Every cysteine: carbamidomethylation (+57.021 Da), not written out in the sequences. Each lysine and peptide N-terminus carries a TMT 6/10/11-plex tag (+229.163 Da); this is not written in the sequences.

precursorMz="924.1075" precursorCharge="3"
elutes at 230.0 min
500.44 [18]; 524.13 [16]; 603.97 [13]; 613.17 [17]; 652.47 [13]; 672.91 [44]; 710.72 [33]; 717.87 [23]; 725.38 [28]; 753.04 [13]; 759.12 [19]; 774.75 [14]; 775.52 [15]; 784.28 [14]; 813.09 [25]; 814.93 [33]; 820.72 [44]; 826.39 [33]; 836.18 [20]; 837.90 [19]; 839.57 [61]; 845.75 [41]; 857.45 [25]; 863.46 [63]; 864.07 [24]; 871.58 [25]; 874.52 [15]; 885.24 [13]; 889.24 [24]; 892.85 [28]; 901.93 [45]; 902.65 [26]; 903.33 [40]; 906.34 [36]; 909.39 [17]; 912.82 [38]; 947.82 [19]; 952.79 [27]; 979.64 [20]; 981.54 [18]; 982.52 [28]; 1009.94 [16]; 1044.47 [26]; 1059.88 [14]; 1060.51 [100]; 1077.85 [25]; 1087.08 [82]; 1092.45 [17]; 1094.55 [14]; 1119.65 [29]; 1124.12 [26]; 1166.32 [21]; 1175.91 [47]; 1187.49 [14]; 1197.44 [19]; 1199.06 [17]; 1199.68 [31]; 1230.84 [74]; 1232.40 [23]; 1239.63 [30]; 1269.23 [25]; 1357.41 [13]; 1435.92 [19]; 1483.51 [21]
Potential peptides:
- QVEVDAQQCM(+15.99)LEILDTAGTEQF, probability 0.60
Peak identities: 524.13 y4 | 652.47 y6 | 774.75 b11(2+) | 871.58 b6 | 981.54 y9 | 982.52 b7-17 | 1009.94 b15(2+) | 1060.51 b16(2+) | 1094.55 y10 | 1124.12 b18(2+) | 1483.51 y13

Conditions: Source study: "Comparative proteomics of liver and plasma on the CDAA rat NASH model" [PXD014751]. Organism: Rattus norvegicus. Enzymatic digestion was performed using trypsin. Run on Orbitrap Fusion Lumos, fragmented with CID. Fragments were measured at unit resolution, so match them within 0.5 m/z.